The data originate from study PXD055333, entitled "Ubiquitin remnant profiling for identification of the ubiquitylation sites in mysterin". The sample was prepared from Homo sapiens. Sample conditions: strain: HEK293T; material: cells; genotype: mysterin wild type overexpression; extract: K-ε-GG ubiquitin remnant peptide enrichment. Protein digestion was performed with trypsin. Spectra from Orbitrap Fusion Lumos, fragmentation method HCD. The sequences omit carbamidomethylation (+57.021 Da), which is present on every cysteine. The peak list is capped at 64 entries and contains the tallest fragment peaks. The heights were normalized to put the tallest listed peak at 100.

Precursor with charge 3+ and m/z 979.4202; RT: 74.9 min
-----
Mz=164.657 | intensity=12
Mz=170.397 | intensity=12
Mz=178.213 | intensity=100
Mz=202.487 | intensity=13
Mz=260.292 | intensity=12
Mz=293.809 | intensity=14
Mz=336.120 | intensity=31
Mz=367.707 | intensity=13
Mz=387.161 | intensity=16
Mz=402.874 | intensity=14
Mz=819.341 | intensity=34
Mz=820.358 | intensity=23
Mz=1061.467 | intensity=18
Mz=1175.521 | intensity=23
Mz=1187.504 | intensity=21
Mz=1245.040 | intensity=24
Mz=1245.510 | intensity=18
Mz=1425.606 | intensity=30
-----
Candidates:
- YGDINFDDLNSEQSYNK[+114.0429]SFCYSR 90%
PTMs: a diglycine remnant of ubiquitin on K17
Elemental formula: C126H178N34O46S
Monoisotopic mass: 2935.2355 Da
Bonds covered: 6 of 22
Taxon: Homo sapiens
Measured neutral mass: 2935.239 Da
Fragment ions:
* 336.120 = b3
* 819.341 = y6
* 1061.467 = y7
* 1175.521 = y8
* 1187.504 = y18++
* 1425.606 = y10